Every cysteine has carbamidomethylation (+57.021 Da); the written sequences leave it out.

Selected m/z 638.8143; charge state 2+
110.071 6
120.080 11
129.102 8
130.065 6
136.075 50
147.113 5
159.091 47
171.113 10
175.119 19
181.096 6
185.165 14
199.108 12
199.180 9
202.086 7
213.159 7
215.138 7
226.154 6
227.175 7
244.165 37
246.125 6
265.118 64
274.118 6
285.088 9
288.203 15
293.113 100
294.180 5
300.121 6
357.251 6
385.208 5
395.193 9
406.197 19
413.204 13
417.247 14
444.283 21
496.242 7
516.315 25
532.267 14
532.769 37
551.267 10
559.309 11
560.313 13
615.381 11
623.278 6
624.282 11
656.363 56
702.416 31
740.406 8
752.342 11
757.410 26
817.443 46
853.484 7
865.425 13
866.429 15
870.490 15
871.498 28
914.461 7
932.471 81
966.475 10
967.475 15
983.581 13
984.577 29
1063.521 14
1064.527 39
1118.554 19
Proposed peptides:
  ASWDDSVVEIR | near certain
Modified residues: none
Formula: C55H85N15O20
Calculated monoisotopic mass: 1275.6095 Da
Error: +3.5 ppm
Bond coverage: 9 of 10
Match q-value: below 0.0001
Taxon: Toxoplasma gondii
Observed mass: 1275.614 Da
Assignments: 175.119 -> y1, 288.203 -> y2, 417.247 -> y3, 516.315 -> y4, 615.381 -> y5, 702.416 -> y6, 817.443 -> y7, 932.471 -> y8, 1118.554 -> y9, 914.461 -> y8-H2O, 551.267 -> y9-NH3++, 159.091 -> immonium W

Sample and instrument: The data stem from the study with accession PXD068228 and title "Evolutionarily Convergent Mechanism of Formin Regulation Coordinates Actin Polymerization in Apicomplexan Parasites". This sample is of Toxoplasma gondii ME49 origin. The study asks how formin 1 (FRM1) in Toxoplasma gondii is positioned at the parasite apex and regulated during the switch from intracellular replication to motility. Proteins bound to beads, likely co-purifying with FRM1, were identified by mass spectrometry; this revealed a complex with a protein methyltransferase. Sample details: strain: ME49; extract: in-gel tryptic digest. Protease: trypsin. MS/MS acquired on Orbitrap Eclipse.